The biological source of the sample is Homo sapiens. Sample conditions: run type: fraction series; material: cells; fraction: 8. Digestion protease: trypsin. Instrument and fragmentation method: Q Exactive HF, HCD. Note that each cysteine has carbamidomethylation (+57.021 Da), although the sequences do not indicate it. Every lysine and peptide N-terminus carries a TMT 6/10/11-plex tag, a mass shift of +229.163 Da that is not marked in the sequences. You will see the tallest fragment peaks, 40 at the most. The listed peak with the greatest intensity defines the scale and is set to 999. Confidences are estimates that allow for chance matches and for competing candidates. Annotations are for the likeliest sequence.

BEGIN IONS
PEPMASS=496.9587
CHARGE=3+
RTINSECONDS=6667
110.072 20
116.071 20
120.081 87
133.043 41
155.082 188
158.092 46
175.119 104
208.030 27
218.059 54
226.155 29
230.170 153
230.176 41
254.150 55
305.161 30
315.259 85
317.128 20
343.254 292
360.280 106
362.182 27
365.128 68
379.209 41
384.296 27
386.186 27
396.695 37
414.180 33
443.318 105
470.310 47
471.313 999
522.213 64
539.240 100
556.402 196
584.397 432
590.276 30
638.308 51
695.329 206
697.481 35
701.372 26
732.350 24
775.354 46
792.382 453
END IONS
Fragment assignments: y1 +R (175.119) | y3 +GF (379.209) | y4 +C (539.240) | y5 +V (638.308) | y6 +G (695.329) | y7 +P (792.382) | y7^2+ (396.695) | b1 +L (343.254) | b2 +Q (471.313) | b3 +L (584.397) | b4 +I (697.481) | y1-NH3 (158.092) | y2-NH3 (305.161) | y3-NH3 (362.182) | y4-NH3 (522.213) | y7-NH3 (775.354) | a1 (315.259) | a2 (443.318) | a3 (556.402) | int PG (155.082) | int CG (218.059) | int PGV (254.150) | int GVC (317.128) | int CGF (365.128) | int PGVC (414.180) | immonium F (120.081) | immonium C(cam) (133.043) | tag ion (230.170)
Suggested sequence: LQLIPGVCGFR (confidence 99%)
Mods: only the fixed ones
Elemental formula: C65[13C]4H114N17[15N]O16S
Error: +3.8 ppm
Explained intensity: 91%
Bonds covered: 9 of 10
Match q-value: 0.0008
Organism: Homo sapiens
Order taken from the database: G9-F10